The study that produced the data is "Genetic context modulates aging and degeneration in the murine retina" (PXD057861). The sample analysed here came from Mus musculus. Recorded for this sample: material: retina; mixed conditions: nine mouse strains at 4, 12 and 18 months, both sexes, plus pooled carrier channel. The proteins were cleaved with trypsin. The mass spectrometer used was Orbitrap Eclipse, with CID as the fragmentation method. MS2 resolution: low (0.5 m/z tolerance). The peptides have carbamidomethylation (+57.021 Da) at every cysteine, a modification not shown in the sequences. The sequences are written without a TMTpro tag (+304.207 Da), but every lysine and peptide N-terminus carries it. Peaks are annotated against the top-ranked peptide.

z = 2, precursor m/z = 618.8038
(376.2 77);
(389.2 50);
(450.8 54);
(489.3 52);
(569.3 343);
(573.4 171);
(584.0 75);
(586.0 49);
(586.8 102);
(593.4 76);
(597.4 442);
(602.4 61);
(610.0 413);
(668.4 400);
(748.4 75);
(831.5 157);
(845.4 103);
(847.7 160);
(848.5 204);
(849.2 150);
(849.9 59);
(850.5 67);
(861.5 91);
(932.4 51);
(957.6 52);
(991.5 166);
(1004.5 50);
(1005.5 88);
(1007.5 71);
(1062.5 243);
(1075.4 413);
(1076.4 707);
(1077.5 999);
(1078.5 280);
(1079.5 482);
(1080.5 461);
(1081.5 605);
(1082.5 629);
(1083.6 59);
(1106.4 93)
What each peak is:
| m/z | ion |
|---|---|
| 569.3 | y4 |
| 845.4 | y6 |
| 668.4 | b3 |
| 831.5 | b4 |
| 991.5 | b5 |
| 1062.5 | b6 |
| 389.2 | y3-NH3 |
| 610.0 | p-H2O 2+ |
Putative IDs:
1. SFEYCAR - near certain, 98%
PTMs: only the fixed ones
Chemical formula: C48[13C]7H82N12[15N]2O16S
Monoisotopic mass: 1235.5929 Da
Error: +0.1 ppm
Explained intensity: 21%
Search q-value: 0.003
Species: Mus musculus
Observed mass: 1235.593 Da
Residues the ladder does not order: F2-E3